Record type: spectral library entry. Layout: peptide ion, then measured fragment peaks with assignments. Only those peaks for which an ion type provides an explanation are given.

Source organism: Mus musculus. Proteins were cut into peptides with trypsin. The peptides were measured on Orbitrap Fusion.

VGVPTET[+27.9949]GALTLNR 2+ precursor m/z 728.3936
129.102	18 a2
157.097	15 b2
175.119	9 y1
256.166	9 b3
289.160	9 y2
503.298	22 y4
600.815	78 y11 2+
744.436	27 y7
855.465	21 y8-H2O
873.475	29 y8
874.483	30 y8 13C
1002.515	60 y9
1103.557	52 y10
1200.624	68 y11
1201.629	100 y11 13C
Estimated confidence: good

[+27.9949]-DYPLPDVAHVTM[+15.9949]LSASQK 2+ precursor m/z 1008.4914
129.102	9 y1-H2O
136.076	8 imm. Y
183.149	15 internal PL-CO
211.144	13 internal PL
213.086	12 internal PD
258.142	12 y2-NH3
312.155	15 internal PDV
362.204	21 y3
383.193	11 internal PDVA
404.145	100 b3
423.221	13 internal PLPD
433.239	9 y4
517.236	10 b4
520.266	17 y5
559.282	9 y10 2+
619.316	17 internal PDVAHV
633.357	7 y6
644.338	17 y12 2+
718.384	46 y14-CH4SO 2+
750.378	55 y14 2+
817.440	17 y8-CH4SO
823.445	16 y16-CH4SO 2+
855.443	21 y16 2+
855.945	29 y16 2+ 13C
881.440	19 y8
936.985	13 y17 2+
976.494	19 parent-CH4SO 2+
976.994	30 parent-CH4SO 2+ 13C
980.499	21 y9
1036.482	10 b9
1117.567	24 y10
1124.602	11 y11-CH4SO
1188.598	14 y11
1435.747	33 y14-CH4SO
1499.742	21 y14
Estimated confidence: good